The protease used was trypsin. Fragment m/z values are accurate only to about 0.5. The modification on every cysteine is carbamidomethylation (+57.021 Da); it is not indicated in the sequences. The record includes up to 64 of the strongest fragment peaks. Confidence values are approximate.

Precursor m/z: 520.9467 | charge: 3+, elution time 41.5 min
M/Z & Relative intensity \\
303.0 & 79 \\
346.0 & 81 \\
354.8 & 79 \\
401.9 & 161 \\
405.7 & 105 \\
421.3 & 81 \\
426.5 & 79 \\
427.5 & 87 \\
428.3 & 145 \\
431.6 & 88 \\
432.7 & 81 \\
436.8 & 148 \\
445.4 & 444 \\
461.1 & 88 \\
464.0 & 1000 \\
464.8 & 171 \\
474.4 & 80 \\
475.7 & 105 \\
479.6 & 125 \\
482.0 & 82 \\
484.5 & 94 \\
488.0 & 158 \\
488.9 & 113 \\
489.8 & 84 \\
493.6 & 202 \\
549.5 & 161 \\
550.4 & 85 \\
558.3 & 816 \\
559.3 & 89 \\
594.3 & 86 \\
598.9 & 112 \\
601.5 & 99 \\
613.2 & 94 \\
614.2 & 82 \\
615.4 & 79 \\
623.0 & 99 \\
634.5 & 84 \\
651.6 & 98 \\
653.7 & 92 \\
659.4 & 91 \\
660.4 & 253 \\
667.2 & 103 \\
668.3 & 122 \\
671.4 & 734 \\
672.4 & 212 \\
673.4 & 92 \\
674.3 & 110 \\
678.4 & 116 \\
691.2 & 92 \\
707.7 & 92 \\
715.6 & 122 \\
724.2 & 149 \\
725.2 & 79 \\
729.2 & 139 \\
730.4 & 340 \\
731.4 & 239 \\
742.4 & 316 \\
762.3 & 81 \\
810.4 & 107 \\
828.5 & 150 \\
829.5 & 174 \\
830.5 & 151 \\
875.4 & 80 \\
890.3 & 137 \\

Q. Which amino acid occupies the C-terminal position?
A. That is lysine (K).

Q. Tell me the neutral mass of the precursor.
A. Evaluating 3 × (m/z − 1.00728) gives 1559.818 Da.

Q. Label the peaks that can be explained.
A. y5 = 558.3, y6 = 671.4, y7 = 742.4, y11^2 = 660.4, b5 = 691.2, b7 = 890.3, b10^2 = 623.0, y4-NH3 = 428.3, y4 or b7^2 = 445.4, y5 13C = 559.3

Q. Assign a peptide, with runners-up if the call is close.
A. LKCECQALLQVAK
Assignment confidence: 0.99

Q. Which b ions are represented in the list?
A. b5, b7 and b10.